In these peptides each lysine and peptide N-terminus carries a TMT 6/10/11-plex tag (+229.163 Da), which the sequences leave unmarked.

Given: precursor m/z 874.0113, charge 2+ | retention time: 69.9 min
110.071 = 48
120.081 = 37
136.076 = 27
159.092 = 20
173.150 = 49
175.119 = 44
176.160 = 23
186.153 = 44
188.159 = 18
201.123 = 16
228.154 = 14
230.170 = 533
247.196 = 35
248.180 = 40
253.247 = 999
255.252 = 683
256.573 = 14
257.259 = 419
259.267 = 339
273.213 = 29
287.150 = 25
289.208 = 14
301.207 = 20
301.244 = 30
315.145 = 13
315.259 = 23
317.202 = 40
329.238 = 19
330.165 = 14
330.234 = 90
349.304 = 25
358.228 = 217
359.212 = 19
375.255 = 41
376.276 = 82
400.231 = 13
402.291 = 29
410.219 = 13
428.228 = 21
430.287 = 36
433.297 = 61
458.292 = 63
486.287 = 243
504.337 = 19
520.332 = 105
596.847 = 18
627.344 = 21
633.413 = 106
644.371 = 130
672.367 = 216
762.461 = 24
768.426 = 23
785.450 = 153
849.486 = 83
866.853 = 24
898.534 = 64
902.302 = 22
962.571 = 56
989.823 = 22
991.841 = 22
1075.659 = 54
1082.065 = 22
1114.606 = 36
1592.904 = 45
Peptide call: QQWLLSELSGK
How sure: 0.99
Also possible: nothing close
Modifications: only the fixed ones
Formula: C74[13C]8H133N17[15N]2O22
Calculated monoisotopic mass: 1746.0082 Da
Explained intensity: 41%
Backbone bonds with an ion: 10 of 10
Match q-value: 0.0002
Observed mass: 1746.008 Da
Order not shown by the fragments: none
Assigned peaks: 376.276 = y(1); 433.297 = y(2); 520.332 = y(3); 633.413 = y(4); 762.461 = y(5); 849.486 = y(6); 962.571 = y(7); 1075.659 = y(8); 358.228 = b(1); 486.287 = b(2); 672.367 = b(3); 785.450 = b(4); 898.534 = b(5); 1114.606 = b(7); 768.426 = b(4)-NH3; 330.234 = a(1); 458.292 = a(2); 644.371 = a(3); 330.165 = internal-LSE; 428.228 = internal-QWL; 159.092 = imm W; 230.170 = cleaved tag

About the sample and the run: Organism: Lathyrus oleraceus subsp. oleraceus. Recorded for this sample: material: seed protein isolate. Digestion: trypsin. The mass spectrometer used for acquisition was Q Exactive.